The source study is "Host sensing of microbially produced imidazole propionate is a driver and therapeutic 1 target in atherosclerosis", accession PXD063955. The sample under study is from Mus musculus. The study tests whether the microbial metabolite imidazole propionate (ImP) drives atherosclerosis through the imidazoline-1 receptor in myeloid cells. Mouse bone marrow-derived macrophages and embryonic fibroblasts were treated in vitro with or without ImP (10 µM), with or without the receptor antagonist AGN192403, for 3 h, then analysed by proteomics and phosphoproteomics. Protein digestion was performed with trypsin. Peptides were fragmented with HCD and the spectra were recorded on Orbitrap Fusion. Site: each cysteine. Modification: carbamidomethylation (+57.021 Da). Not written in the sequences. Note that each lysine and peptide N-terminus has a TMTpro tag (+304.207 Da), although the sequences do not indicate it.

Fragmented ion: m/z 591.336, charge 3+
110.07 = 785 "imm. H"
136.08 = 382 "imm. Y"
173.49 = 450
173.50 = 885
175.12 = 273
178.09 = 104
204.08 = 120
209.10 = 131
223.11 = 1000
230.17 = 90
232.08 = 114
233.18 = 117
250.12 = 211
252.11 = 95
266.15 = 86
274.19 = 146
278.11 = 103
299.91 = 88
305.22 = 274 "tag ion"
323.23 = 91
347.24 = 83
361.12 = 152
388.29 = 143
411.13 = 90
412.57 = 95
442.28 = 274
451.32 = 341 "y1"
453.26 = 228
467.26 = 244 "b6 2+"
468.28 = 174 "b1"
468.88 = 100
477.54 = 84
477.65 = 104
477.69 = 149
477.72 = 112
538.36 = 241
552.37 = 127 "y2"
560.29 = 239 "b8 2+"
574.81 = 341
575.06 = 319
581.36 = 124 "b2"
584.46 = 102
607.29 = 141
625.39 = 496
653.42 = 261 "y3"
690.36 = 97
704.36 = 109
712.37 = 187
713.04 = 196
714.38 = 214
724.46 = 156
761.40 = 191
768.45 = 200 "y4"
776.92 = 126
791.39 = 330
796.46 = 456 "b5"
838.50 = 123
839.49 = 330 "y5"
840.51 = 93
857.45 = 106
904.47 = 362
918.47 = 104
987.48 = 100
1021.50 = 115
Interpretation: YIGTGHADTTK, 99%
Mods: only the fixed ones | Elemental formula: C66[13C]14H128N16[15N]4O24 | Intensity explained: 28% | Protein match: Splicing factor 3B subunit 5 (Sf3b5, Q923D4) | Precursor neutral mass: 1770.986 Da